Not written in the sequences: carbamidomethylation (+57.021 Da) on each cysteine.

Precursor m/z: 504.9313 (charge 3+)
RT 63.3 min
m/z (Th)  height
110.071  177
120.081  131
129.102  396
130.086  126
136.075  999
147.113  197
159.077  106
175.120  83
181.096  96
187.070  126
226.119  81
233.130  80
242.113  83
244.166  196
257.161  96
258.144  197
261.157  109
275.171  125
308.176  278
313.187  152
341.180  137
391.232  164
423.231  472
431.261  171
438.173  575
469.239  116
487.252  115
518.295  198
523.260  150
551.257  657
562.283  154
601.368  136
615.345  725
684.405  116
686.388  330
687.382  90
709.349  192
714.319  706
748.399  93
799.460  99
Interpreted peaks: y1 at 147.113; y2 at 275.171; y4 at 431.261; y5 at 518.295; y6 at 615.345; y6++ at 308.176; y7 at 686.388; y8 at 799.460; b4 at 438.173; b5 at 551.257; b6 at 714.319; y1-H2O at 129.102; y1-NH3 at 130.086; y2-H2O at 257.161; y2-NH3 at 258.144; y8-H2O++ at 391.232; a5 at 523.260; int. PSG at 242.113; int. PSGV at 341.180; int. PSGVQ at 469.239; immonium H at 110.071; immonium Y at 136.075
Ranked matches:
1. HGNEIYIAPSGVQK 99%
Elemental formula: C67H105N19O21
Calculated monoisotopic mass: 1511.7732 Da
Share of listed intensity explained: 73%
Bonds covered: 9 of 13
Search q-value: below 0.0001
Source protein: Methylthioribulose-1-phosphate dehydratase (Apip, Q9WVQ5)
Residues: 51-64
Stretches of unproven order: H1-E4, G11-V12

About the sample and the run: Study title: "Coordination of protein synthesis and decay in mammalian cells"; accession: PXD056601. The sample material stems from Mus musculus. Proteins were subjected to digestion with trypsin. The peptide ions were fragmented by HCD; the mass spectrometer was Orbitrap Exploris 480.